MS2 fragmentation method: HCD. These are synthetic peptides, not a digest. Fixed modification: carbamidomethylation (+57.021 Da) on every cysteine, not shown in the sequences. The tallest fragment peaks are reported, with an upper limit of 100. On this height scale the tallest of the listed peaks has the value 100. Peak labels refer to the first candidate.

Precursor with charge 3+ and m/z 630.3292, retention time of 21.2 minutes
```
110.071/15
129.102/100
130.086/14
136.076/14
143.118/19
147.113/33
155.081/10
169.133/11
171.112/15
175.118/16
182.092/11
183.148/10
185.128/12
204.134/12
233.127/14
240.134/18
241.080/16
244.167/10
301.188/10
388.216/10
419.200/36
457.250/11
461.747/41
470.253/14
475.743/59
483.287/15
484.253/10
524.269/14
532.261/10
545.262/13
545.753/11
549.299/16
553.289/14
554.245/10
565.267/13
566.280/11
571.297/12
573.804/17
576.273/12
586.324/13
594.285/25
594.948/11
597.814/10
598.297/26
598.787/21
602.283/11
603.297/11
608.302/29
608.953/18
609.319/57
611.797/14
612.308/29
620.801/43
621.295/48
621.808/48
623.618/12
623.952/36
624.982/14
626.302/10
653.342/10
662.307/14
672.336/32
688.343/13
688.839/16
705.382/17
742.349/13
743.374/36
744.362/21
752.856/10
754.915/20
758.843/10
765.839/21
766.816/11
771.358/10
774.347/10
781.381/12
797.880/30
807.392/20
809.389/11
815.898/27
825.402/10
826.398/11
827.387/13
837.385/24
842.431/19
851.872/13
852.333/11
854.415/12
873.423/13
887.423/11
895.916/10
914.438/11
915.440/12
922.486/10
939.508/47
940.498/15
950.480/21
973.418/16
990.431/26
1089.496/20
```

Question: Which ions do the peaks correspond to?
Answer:
175.12: y(1) +R
457.25: y(4) +NPA
571.30: y(5) +N
672.34: y(6) +T
743.37: y(7) +A
842.43: y(8) +V
939.51: y(9) +P
470.25: y(9)^2
705.38: y(13)^2
754.92: y(14)^2 +V
549.30: y(15)^3 +H
837.39: b(8)
419.20: b(8)^2
950.48: b(9) +I
475.74: b(9)^2
524.27: b(10)^2 +P
573.80: b(11)^2 +V
609.32: b(12)^2 +A
922.49: y(9)-NH3
461.75: y(9)-NH3^2
110.07: imm. H

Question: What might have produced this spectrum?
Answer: AGDHVSRNIPVATNNPAR (0.99)